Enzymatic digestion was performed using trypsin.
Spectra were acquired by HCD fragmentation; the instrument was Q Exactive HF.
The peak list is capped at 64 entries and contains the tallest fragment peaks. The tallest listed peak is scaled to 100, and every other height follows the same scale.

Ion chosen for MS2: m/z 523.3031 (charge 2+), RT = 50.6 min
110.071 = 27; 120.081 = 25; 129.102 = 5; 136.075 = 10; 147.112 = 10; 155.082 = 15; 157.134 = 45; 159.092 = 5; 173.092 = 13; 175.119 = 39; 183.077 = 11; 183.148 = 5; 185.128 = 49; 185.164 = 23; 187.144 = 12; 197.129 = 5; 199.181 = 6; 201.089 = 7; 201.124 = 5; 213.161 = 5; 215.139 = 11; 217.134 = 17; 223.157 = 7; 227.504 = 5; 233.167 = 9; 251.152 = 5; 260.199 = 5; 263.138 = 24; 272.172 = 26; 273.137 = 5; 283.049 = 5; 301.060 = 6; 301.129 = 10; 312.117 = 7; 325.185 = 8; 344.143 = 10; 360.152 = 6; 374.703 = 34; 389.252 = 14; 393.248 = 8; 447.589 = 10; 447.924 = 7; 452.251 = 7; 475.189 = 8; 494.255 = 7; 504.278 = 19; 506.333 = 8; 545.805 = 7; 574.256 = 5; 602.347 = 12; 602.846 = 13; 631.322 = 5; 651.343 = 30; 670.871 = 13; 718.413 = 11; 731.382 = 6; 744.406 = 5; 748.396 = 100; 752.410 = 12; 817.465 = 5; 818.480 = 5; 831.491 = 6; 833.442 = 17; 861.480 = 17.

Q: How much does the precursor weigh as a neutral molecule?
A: Applying (m/z − 1.00728) × 2 yields 1044.592 Da.

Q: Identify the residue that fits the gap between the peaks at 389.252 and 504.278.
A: With a residue mass of 115.027, aspartate (D) matches the gap of 115.026.

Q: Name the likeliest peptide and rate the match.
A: ALLPFDTLR (confident, 99%)

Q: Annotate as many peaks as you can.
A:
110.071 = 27 unknown; 120.081 = 25 immonium F; 129.102 = 5 unknown; 136.075 = 10 unknown; 147.112 = 10 unknown; 155.082 = 15 unknown; 157.134 = 45 a2; 159.092 = 5 unknown; 173.092 = 13 unknown; 175.119 = 39 y1; 183.077 = 11 unknown; 183.148 = 5 unknown; 185.128 = 49 b2; 185.164 = 23 unknown; 187.144 = 12 TL-CO internal; 197.129 = 5 TL-H2O internal; 199.181 = 6 unknown; 201.089 = 7 unknown; 201.124 = 5 unknown; 213.161 = 5 unknown; 215.139 = 11 TL internal; 217.134 = 17 unknown; 223.157 = 7 unknown; 227.504 = 5 unknown; 233.167 = 9 unknown; 251.152 = 5 unknown; 260.199 = 5 unknown; 263.138 = 24 unknown; 272.172 = 26 unknown; 273.137 = 5 unknown; 283.049 = 5 unknown; 301.060 = 6 unknown; 301.129 = 10 unknown; 312.117 = 7 unknown; 325.185 = 8 unknown; 344.143 = 10 unknown; 360.152 = 6 unknown; 374.703 = 34 y6^2; 389.252 = 14 y3; 393.248 = 8 unknown; 447.589 = 10 unknown; 447.924 = 7 unknown; 452.251 = 7 unknown; 475.189 = 8 unknown; 494.255 = 7 unknown; 504.278 = 19 y4; 506.333 = 8 unknown; 545.805 = 7 unknown; 574.256 = 5 unknown; 602.347 = 12 unknown; 602.846 = 13 unknown; 631.322 = 5 unknown; 651.343 = 30 y5; 670.871 = 13 unknown; 718.413 = 11 unknown; 731.382 = 6 y6-NH3; 744.406 = 5 unknown; 748.396 = 100 y6; 752.410 = 12 unknown; 817.465 = 5 unknown; 818.480 = 5 unknown; 831.491 = 6 unknown; 833.442 = 17 unknown; 861.480 = 17 y7.

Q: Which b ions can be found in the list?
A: b2.

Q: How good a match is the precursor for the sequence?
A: -4.9 ppm, based on a calculated m/z of 523.3057.

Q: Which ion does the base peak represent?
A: The peak at m/z 748.396 is assigned to y6, which represents the last 6 residues (PFDTLR), charge 1+.

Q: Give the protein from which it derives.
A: Myeloperoxidase (MPO, A6QPT4), residues 349 to 357.